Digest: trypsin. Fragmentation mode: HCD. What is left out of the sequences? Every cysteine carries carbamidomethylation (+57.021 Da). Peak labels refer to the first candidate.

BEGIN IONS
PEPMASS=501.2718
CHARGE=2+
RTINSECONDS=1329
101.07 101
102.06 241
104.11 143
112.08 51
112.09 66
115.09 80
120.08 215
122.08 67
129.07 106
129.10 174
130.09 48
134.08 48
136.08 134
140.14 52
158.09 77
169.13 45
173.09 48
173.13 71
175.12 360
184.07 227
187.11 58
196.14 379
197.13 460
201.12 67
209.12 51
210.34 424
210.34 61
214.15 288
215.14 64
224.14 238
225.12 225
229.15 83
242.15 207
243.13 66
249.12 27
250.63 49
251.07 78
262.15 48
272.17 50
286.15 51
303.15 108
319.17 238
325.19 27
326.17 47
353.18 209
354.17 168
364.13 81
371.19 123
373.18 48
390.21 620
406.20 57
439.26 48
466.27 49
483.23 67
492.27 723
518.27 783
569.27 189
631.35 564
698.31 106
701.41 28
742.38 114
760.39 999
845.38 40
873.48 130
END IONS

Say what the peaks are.
175.12 = y1 | 262.15 = y2 | 319.17 = y3 | 390.21 = y4 | 518.27 = y5 | 631.35 = y6 | 760.39 = y7 | 873.48 = y8 | 242.15 = b2 | 371.19 = b3 | 158.09 = y1-NH3 | 373.18 = y4-NH3 | 250.63 = y5-H2O 2+ | 742.38 = y7-H2O | 224.14 = b2-H2O | 225.12 = b2-NH3 | 353.18 = b3-H2O | 354.17 = b3-NH3 | 466.27 = b4-H2O | 101.07 = a1 | 214.15 = a2 | 492.27 = precursor-H2O 2+ | 129.07 = AG internal | 215.14 = LE-CO internal | 243.13 = LE internal | 102.06 = imm. E | 112.09 = imm. R-NH3

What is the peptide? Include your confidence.
QLEIQAGSR
Est. probability: 0.99

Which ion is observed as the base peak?
Peak at m/z 760.39, assigned y7: the last 7 residues (EIQAGSR), charge 1+.

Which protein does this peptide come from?
Vitellogenin-2 (VTG2, P02845, Gallus gallus), residues 1043 to 1051 (shared; other genes: 1).